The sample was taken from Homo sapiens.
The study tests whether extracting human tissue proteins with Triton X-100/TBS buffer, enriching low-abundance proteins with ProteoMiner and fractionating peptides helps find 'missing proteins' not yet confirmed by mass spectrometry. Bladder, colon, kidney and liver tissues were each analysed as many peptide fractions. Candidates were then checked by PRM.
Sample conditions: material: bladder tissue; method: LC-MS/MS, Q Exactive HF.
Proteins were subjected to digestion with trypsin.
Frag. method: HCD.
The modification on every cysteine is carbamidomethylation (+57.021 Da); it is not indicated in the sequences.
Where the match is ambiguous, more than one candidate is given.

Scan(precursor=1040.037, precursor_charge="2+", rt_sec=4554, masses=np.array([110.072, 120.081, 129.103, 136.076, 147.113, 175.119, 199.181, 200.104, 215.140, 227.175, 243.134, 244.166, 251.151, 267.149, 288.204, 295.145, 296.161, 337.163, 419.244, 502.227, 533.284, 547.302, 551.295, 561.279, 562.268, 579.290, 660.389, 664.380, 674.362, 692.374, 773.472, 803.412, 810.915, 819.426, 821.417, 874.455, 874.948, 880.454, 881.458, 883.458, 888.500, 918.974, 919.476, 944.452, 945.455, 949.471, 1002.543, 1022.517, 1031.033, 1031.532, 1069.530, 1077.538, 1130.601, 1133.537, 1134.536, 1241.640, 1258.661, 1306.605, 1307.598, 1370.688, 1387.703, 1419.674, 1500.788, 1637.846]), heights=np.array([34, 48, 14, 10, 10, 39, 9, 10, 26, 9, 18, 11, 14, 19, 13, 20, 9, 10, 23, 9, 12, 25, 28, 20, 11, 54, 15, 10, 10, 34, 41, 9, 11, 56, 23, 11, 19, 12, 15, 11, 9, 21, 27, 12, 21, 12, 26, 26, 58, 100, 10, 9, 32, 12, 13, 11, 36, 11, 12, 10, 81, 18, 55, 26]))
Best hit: EIAQHLEQQNDLLQMIR
Conf.: very strong, 99%
Modified residues: none
From protein: Nuclear apoptosis-inducing factor 1 (NAIF1, Q69YI7)
Location: 242-258
Neutral mass: 2078.059 Da
Identified fragments: [(175.119, "y1"), (288.204, "y2"), (419.244, "y3"), (547.302, "y4"), (660.389, "y5"), (773.472, "y6"), (888.500, "y7"), (1002.543, "y8"), (1130.601, "y9"), (1258.661, "y10"), (1387.703, "y11"), (1500.788, "y12"), (1637.846, "y13"), (819.426, "y13²⁺"), (883.458, "y14²⁺"), (918.974, "y15²⁺"), (243.134, "b2"), (579.290, "b5"), (692.374, "b6"), (821.417, "b7"), (949.471, "b8"), (1077.538, "b9"), (1306.605, "b11"), (1241.640, "y10-NH3"), (1370.688, "y11-NH3"), (810.915, "y13-NH3²⁺"), (874.455, "y14-H2O²⁺"), (874.948, "y14-NH3²⁺"), (296.161, "b3-H2O"), (561.279, "b5-H2O"), (562.268, "b5-NH3"), (674.362, "b6-H2O"), (803.412, "b7-H2O"), (215.140, "a2"), (551.295, "a5"), (664.380, "a6"), (1031.033, "precursor-H2O²⁺"), (1031.532, "precursor-NH3²⁺"), (199.181, "int LL-CO"), (200.104, "int AQ"), (227.175, "int LL"), (251.151, "int HL"), (337.163, "int AQH"), (110.072, "H immonium"), (919.476, "y15²⁺ 13C"), (1307.598, "b11 13C")]